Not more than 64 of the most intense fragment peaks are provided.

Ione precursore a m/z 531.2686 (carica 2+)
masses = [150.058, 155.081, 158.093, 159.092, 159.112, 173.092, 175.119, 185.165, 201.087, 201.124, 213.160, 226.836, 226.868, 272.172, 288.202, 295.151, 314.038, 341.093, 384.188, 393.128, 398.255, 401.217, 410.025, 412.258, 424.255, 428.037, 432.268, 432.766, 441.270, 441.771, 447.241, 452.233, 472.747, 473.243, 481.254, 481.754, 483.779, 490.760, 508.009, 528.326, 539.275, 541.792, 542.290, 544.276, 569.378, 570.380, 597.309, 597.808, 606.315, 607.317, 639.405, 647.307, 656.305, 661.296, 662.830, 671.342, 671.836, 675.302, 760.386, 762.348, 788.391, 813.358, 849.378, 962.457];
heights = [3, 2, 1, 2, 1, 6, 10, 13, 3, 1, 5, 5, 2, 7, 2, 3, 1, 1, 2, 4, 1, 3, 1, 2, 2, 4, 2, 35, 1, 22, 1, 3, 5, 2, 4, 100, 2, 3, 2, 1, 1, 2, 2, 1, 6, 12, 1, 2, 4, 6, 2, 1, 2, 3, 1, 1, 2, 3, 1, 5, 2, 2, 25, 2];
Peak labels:
- y1, 175.119
- y3, 401.217
- y5, 661.296
- y6, 762.348
- y7, 849.378
- y8, 962.457
- b2, 213.160
- y1-NH3, 158.093
- y3-NH3, 384.188
- a2, 185.165
Suggested sequence: VLSTEMPER, secure, 99%
Intensity explained: 19%
Cleavages seen: 6 of 8
Observed mass: 1060.523 Da
Order taken from the database: E5-M6, P7-E8

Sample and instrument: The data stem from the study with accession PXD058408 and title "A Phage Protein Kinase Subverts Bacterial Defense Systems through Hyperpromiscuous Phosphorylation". The sample is from Escherichia coli. The peptides result from digestion with trypsin. Ion dissociation was performed by HCD.